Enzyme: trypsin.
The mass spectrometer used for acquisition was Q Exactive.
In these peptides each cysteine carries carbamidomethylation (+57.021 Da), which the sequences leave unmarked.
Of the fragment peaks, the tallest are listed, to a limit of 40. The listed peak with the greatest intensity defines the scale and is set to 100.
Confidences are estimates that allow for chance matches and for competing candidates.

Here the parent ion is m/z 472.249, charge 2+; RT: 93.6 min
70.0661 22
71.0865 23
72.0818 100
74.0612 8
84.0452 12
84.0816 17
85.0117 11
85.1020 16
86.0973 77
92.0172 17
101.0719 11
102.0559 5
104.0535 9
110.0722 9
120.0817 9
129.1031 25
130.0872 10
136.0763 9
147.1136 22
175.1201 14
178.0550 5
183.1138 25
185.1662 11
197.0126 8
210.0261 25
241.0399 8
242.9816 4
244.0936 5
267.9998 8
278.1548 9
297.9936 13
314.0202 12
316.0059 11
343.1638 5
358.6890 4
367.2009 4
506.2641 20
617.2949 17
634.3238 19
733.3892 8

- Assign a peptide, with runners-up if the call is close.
  1) (pyro)-QVVQDLMK (near certain, 99%)

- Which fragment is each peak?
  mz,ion
72.0818,imm. V
86.0973,imm. L/I
183.1138,a(2)
129.1031,y(1)-H2O
147.1136,y(1)
506.2641,y(4)
634.3238,y(5)
84.0816,imm. K-NH3
617.2949,y(5)-NH3
84.0452,a(1)
101.0719,imm. Q
130.0872,y(1)-NH3
278.1548,y(2)
104.0535,imm. M
733.3892,y(6)
343.1638,internal-VQD
244.0936,internal-QD
367.2009,y(6)(2+)
358.6890,y(6)-NH3(2+)